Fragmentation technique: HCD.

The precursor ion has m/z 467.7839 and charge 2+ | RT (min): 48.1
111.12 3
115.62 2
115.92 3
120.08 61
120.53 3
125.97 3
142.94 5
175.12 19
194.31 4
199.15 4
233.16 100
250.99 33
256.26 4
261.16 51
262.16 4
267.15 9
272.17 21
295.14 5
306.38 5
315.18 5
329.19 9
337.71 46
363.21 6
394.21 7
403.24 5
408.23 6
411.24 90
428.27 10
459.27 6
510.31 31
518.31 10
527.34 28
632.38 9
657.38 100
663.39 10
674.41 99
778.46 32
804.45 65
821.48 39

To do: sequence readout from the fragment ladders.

The precursor has m/z 467.7839 and charge 2+, which gives a neutral mass of 933.553 Da.

Starting from water plus a proton (19.018), the y series reads from the C-terminus:
y1 175.12: +156.10 = R
y2 272.17: +97.05 = P
y3 428.27: +156.10 = R
y4 527.34: +99.07 = V
y5 674.41: +147.07 = F
y6 821.48: +147.07 = F
Delta (MH+ - last y): 113.08 = L/I

b series | from N-terminus | start H+ (1.007):
b2 261.16: +260.15 = maybe F + L/I; order not shown
b3 408.23: +147.07 = F
b5 663.39: +255.16 = maybe R + V; order not shown
MH+ - H2O - last b ion: 253.16 = maybe P + R; order not shown

Answer: the peptide is IFFVRPR, with calculated mass 933.555 Da. The steps do not tell L from I, so the letters chosen there are not shown by the ladders.

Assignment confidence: 99%
Ions assigned:
120.08,imm F
175.12,y1
233.16,a2
261.16,b2
267.15,int FF-28
272.17,y2
295.14,int FF
329.19,y5-17(2+)
337.71,y5(2+)
394.21,int FFV
403.24,int FVR
408.23,b3
411.24,y6(2+)
428.27,y3
459.27,precursor-17(2+)
510.31,y4-17
527.34,y4
657.38,y5-17
663.39,b5
674.41,y5
804.45,y6-17
821.48,y6